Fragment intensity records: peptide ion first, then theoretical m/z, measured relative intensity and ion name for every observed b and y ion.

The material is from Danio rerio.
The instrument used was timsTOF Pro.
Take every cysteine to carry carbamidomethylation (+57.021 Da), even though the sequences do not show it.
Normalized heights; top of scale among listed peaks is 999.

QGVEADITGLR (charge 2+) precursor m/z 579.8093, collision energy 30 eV
674.383 999 [y6]
874.463 828 [y8]
345.224 776 [y3]
745.420 592 [y7]
559.356 526 [y5]
285.156 513 [b3]
600.262 486 [b6]
984.500 447 [b10]
446.272 421 [y4]
713.346 342 [b7]
973.531 342 [y9]
414.198 315 [b4]
1030.553 276 [y10]
485.235 171 [b5]

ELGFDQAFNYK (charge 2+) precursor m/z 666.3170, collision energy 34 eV
310.176 999 [y2]
885.410 848 [y7]
424.219 792 [y3]
571.287 726 [y4]
300.155 471 [b3]
642.325 415 [y5]
770.383 386 [y6]
562.251 226 [b5]
1032.479 226 [y8]
761.346 189 [b7]
1089.500 179 [y9]
243.134 132 [b2]

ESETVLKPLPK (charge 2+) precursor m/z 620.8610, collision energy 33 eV
695.481 999 [y6]
794.550 878 [y7]
582.397 835 [y5]
454.302 707 [y4]
447.172 393 [b4]
895.598 385 [y8]
244.166 368 [y2]
346.124 246 [b3]
357.250 212 [y3]
659.325 170 [b6]
884.472 136 [b8]
546.241 119 [b5]
787.420 110 [b7]
217.082 91 [b2]
1024.640 68 [y9]
997.556 62 [b9]
1094.609 54 [b10]
1111.672 25 [y10]

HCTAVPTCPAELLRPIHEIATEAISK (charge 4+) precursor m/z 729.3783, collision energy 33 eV
569.250 999 [b5]
994.562 832 [y18^2]
719.393 177 [y7]
767.350 112 [b7]
549.793 106 [y10^2]
910.517 105 [y16^2]
399.145 101 [b3]
845.996 100 [y15^2]
418.266 86 [y4]
333.655 84 [b6^2]
1284.639 75 [b23^2]
1125.102 71 [y20^2]
789.454 62 [y14^2]
832.477 62 [y8]
946.036 62 [y17^2]
360.200 61 [y7^2]
927.381 56 [b8]
725.844 55 [b13^2]
1098.556 55 [b19^2]
384.179 53 [b7^2]
470.182 53 [b4]
977.493 53 [b17^2]
1098.579 50 [y10]
732.912 49 [y13^2]
669.302 48 [b12^2]
654.862 47 [y12^2]
547.309 42 [y5]
234.145 41 [y2]
1074.578 41 [y19^2]
1095.471 41 [b10]
347.229 37 [y3]
961.520 35 [y9]
416.742 34 [y8^2]
1223.162 34 [y22^2]
612.760 33 [b11^2]
512.721 28 [b9^2]
852.421 27 [b15^2]
908.964 27 [b16^2]
1134.075 26 [b20^2]
1308.716 24 [y12]
1224.514 22 [b11]
274.158 13 [y5^2]
1464.817 12 [y13]
803.895 11 [b14^2]
464.194 10 [b8^2]
548.239 10 [b10^2]
648.356 10 [y6]
666.303 10 [b6]
1042.014 10 [b18^2]
1173.628 10 [y21^2]
1211.663 10 [y11]

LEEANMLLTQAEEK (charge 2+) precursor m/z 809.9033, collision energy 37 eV
276.155 999 [y2]
705.341 902 [y6]
801.381 806 [b7]
476.235 790 [y4]
818.425 774 [y7]
372.177 741 [b3]
688.297 725 [b6]
243.134 596 [b2]
1214.609 596 [b11]
1176.593 564 [y10]
931.509 548 [y8]
443.214 467 [b4]
604.294 451 [y5]
405.198 403 [y3]
557.257 370 [b5]
1247.630 354 [y11]
914.465 338 [b8]
1376.673 338 [y12]
1143.571 322 [b10]
1062.550 145 [y9]

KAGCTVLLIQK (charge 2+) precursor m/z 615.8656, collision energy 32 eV
843.476 999 [b8]
730.392 874 [b7]
617.308 705 [b6]
501.340 521 [y4]
275.171 514 [y2]
257.161 367 [b3]
956.560 360 [b9]
713.492 330 [y6]
417.191 294 [b4]
974.570 272 [y8]
1031.592 250 [y9]
388.255 235 [y3]
814.540 191 [y7]
1102.629 169 [y10]
518.239 147 [b5]
1084.618 81 [b10]
614.424 73 [y5]

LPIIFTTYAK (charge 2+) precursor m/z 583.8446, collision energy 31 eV
730.377 999 [y6]
843.461 936 [y7]
583.309 356 [y5]
956.545 320 [y8]
324.228 313 [b3]
437.312 244 [b4]
482.261 224 [y4]
1053.598 132 [y9]
218.150 125 [y2]
211.144 114 [b2]
381.213 79 [y3]
1020.576 66 [b9]
584.381 53 [b5]
786.476 23 [b7]

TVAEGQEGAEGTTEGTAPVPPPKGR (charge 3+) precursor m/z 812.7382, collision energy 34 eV
925.966 999 [y19^2]
326.200 884 [y6^2]
232.140 488 [y2]
797.415 450 [y16^2]
1083.027 435 [y22^2]
653.859 412 [y13^2]
201.123 381 [b2]
832.934 366 [y17^2]
861.444 366 [y18^2]
989.995 366 [y20^2]
424.261 351 [y8^2]
277.674 328 [y5^2]
401.203 320 [b4]
651.394 305 [y6]
1118.546 290 [y23^2]
732.894 282 [y15^2]
586.283 259 [b6]
1018.506 252 [y21^2]
272.160 221 [b3]
843.384 191 [b9]
457.288 183 [y4]
750.462 160 [y7]
772.347 153 [b8]
972.427 92 [b10]
1019.600 84 [y10]
847.515 76 [y8]
715.326 69 [b7]
918.552 69 [y9]

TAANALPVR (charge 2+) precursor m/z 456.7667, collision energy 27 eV
740.441 999 [y7]
669.404 662 [y6]
555.361 607 [y5]
484.324 403 [y4]
371.240 282 [y3]
811.478 136 [y8]
358.172 102 [b4]
429.209 82 [b5]
244.129 36 [b3]
274.187 35 [y2]
738.414 7 [b8]
542.293 6 [b6]

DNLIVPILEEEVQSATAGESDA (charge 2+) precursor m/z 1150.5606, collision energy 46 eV
555.314 999 [b5]
456.245 965 [b4]
650.263 655 [y7]
478.178 609 [y5]
549.215 529 [y6]
808.332 479 [y9]
343.161 428 [b3]
292.114 353 [y3]
936.391 319 [y10]
721.300 311 [y8]
878.535 294 [b8]
765.451 273 [b7]
1007.577 109 [b9]
1265.662 97 [b11]
1293.544 97 [y13]
652.366 88 [b6]
1035.459 84 [y11]
1364.731 84 [b12]
1136.620 63 [b10]
1164.501 46 [y12]
421.157 42 [y4]
230.077 38 [b2]
1492.789 38 [b13]